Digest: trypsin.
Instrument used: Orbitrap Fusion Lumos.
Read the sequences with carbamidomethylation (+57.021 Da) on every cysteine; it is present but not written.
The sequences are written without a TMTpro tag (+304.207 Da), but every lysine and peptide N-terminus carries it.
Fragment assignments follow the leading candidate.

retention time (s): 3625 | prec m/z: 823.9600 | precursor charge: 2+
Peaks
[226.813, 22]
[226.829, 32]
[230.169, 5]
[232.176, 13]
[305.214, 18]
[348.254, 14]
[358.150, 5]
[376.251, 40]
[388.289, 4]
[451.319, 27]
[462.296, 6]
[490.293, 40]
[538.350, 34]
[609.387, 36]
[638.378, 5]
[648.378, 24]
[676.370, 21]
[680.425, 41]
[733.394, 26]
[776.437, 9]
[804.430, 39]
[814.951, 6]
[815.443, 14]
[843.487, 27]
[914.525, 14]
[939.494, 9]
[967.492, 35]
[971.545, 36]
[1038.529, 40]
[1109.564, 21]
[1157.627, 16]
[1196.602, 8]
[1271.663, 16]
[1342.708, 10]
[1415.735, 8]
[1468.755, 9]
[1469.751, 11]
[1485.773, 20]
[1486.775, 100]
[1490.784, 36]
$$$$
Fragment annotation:
mz,ion
305.214,cleaved tag
348.254,a1
358.150,int NWG
376.251,b1
451.319,y1
462.296,a2
490.293,b2
538.350,y2
609.387,y3
648.378,a3
676.370,b3
680.425,y4
733.394,b4
776.437,a5
804.430,b5
814.951,p-H2O^2
815.443,p-NH3^2
843.487,y5
914.525,y6
939.494,a6
967.492,b6
971.545,y7
1038.529,b7
1109.564,b8
1157.627,y8
1196.602,b9
1271.663,y9
Plausible peptides:
- ANWGAYAASK: 99%
Mods: only the fixed ones
Elemental formula: C63[13C]14H117N15[15N]4O20
Calculated mass: 1645.9073 Da
Precursor error: -1.1 ppm
Explained intensity: 70%
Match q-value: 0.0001